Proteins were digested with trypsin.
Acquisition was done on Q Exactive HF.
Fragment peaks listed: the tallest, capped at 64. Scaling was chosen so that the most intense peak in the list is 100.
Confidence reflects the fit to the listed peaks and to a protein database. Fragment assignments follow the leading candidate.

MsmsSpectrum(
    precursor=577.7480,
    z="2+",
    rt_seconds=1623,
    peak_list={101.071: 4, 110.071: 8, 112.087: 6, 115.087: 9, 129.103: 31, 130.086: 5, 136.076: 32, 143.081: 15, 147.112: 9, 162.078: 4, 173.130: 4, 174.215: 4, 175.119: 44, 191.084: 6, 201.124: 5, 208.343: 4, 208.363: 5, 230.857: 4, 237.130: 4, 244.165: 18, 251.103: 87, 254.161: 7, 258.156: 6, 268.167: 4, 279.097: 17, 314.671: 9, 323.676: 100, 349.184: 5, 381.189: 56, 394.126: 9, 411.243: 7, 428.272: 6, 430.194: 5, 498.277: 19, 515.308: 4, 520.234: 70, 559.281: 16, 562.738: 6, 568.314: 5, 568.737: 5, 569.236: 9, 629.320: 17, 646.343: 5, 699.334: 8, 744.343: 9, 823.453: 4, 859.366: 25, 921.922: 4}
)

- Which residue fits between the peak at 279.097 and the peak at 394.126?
  A gap of 115.029 fits aspartate (D), residue mass 115.027.

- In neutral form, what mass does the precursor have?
  The neutral mass is 1153.481 Da, from (m/z − 1.00728) × 2.

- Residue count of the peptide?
  Length: 9 residues.

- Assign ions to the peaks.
  112.087 (R-NH3 immonium), 136.076 (Y immonium), 175.119 (y1), 251.103 (a2), 254.161 (internal PR), 258.156 (y4^2+), 279.097 (b2), 314.671 (y5-H2O^2+), 323.676 (y5^2+), 381.189 (y6^2+), 394.126 (b3), 411.243 (y3-NH3), 428.272 (y3), 498.277 (y4-NH3), 515.308 (y4), 520.234 (y8^2+), 568.737 (precursor-H2O^2+), 569.236 (precursor-NH3^2+), 629.320 (y5-NH3), 646.343 (y5), 744.343 (y6-NH3), 859.366 (y7-NH3)

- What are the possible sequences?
  DYDDMSPRR
Est. probability: 0.99

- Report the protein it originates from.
  Heterogeneous nuclear ribonucleoprotein K (HNRNPK, P61978), residues 279 to 287.

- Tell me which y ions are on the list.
  y1, y3, y4, y5, y6 and y8.

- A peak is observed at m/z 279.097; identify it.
  The m/z 279.097 peak is b2, meaning the first 2 residues (DY), charge 1+.

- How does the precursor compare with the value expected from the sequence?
  That is an error of -0.7 ppm, since the calculated m/z is 577.7484.